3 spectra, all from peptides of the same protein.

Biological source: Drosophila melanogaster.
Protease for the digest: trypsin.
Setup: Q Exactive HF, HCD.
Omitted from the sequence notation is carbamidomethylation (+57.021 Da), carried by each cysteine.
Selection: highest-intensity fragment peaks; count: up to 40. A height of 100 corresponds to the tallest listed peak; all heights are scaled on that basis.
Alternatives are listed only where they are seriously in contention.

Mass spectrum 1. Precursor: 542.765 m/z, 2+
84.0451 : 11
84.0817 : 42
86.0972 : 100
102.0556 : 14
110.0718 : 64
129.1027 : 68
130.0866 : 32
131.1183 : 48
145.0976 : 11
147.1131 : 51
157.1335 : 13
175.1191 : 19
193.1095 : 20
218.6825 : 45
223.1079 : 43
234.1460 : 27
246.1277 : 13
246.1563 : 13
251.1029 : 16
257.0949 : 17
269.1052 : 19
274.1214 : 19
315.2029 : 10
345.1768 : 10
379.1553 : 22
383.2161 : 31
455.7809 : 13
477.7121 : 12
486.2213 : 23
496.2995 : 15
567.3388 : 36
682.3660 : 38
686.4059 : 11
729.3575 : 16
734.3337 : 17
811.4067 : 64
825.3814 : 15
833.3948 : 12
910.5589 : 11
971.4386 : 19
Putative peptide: LCEDAIHAR, 99%
Ions assigned:
84.0451  imm. E-H2O
86.0972  imm. L/I
102.0556  imm. E
110.0718  imm. H
175.1191  y1
246.1277  a2
246.1563  y2
274.1214  b2
383.2161  y3
477.7121  y8-NH3++
486.2213  y8++
496.2995  y4
567.3388  y5
682.3660  y6
811.4067  y7
971.4386  y8

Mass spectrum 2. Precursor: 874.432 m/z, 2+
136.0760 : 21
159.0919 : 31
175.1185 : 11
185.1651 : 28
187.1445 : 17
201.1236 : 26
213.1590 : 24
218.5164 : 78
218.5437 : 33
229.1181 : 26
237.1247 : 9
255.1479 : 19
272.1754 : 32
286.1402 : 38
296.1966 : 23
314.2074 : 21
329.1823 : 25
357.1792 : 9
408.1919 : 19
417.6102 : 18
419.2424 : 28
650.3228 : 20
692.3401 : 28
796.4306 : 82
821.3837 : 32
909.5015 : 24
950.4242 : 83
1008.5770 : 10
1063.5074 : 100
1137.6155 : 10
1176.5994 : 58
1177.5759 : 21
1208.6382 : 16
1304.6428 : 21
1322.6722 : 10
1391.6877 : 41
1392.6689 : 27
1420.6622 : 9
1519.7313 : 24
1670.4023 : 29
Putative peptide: VEGASQLLEEASDMLR, 99%
Ions assigned:
175.1185  y1
201.1236  a2
229.1181  b2
286.1402  b3
329.1823  a4
357.1792  b4
419.2424  y3
692.3401  y6
821.3837  y7
950.4242  y8
1063.5074  y9
1176.5994  y10
1304.6428  y11
1391.6877  y12
1519.7313  y14
Probable second peptide in the scan: LVTLNAEVIPFYLEK, charge 2, m/z 875.00; its peaks: b2 213.1590, b3 314.2074, y7 909.5015, y8 1008.5770, y9 1137.6155

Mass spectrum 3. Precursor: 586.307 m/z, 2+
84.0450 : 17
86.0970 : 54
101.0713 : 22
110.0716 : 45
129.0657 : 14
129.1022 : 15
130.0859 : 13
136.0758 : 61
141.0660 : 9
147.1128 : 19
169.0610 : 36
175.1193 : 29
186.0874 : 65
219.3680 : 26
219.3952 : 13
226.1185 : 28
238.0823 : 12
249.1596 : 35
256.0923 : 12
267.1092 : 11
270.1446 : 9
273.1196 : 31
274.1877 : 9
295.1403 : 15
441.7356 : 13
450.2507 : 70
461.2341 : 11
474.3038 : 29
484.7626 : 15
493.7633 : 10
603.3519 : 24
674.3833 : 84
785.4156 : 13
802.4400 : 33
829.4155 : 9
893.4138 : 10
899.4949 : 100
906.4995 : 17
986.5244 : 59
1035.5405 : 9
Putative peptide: GQSPQAESLVR, 99%
Ions assigned:
84.0450  imm. E-H2O
86.0970  imm. L/I
101.0713  imm. Q
169.0610  b2-NH3
175.1193  y1
186.0874  b2
226.1185  int(PQ)
256.0923  b3-NH3
273.1196  b3
274.1877  y2
441.7356  y8-NH3++
450.2507  y8++
474.3038  y4
484.7626  y9-H2O++
493.7633  y9++
603.3519  y5
674.3833  y6
785.4156  y7-NH3
802.4400  y7
899.4949  y8
986.5244  y9

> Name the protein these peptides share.
Vinculin (Vinc, O46037).

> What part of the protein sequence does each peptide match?
VEGASQLLEEASDMLR (80-95), GQSPQAESLVR (343-353), LCEDAIHAR (622-630).

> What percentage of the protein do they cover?
36 of 961 residues, which is 4%.